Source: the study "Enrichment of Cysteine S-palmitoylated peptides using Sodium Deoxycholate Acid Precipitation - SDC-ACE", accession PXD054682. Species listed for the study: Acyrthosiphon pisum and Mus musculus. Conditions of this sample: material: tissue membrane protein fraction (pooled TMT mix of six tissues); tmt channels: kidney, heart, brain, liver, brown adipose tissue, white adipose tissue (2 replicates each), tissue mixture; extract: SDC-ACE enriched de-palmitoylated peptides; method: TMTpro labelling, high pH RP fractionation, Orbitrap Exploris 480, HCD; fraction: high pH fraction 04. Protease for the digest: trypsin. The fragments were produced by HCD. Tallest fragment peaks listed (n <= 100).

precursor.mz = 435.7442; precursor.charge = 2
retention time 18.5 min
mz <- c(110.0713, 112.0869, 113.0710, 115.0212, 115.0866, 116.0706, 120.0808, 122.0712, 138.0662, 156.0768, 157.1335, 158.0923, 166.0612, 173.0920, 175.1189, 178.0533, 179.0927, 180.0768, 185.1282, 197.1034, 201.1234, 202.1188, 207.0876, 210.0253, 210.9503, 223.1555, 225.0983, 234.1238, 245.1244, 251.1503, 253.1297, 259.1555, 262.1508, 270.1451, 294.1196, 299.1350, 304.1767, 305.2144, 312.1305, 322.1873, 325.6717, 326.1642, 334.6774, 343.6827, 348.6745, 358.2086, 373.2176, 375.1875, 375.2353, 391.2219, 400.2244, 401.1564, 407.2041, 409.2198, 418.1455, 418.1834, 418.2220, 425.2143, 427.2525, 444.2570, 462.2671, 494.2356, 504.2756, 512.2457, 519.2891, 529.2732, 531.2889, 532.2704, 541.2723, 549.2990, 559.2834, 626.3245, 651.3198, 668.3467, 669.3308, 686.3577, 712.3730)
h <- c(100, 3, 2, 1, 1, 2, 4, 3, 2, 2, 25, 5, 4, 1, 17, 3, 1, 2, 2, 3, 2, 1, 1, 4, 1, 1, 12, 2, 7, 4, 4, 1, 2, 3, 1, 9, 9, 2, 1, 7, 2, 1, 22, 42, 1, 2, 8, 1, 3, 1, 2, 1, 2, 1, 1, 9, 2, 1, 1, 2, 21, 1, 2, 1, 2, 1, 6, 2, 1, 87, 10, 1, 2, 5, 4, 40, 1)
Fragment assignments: 110.0713 = imm. H, 549.2990 = y5, 343.6827 = y6^2, 686.3577 = y6, 157.1335 = a2, 334.6774 = y6-H2O^2, 462.2671 = y4, 175.1189 = y1, 225.0983 = int(HS), 304.1767 = b3-H2O, 245.1244 = y2-NH3, 322.1873 = b3, 531.2889 = y5-H2O, 158.0923 = y1-NH3, 668.3467 = y6-H2O, 251.1503 = int(IH), 669.3308 = y6-NH3, 197.1034 = int(HS-CO), 375.2353 = y3, 112.0869 = imm. R-NH3, 262.1508 = y2, 358.2086 = y3-NH3, 185.1282 = b2, 532.2704 = y5-NH3, 201.1234 = int(SL), 400.2244 = y7^2, 444.2570 = y4-H2O, 312.1305 = int(HSS), 409.2198 = b4, 207.0876 = int(HS-H2O), 223.1555 = int(IH-CO), 391.2219 = y7-H2O^2, 425.2143 = int(IHSS), 375.1875 = int(SSLS), 294.1196 = int(HSS-H2O)
Proposed sequence: AIHSSLSR (0.99)
Modified residues: none | Elemental formula: C36H63N13O12 | Calculated monoisotopic mass: 869.4719 Da | Intensity explained: 81% | Backbone bonds with an ion: 7 of 7 | Protein match: Peroxisomal ATPase PEX1 (Pex1, Q5BL07) | Position in protein: 792-799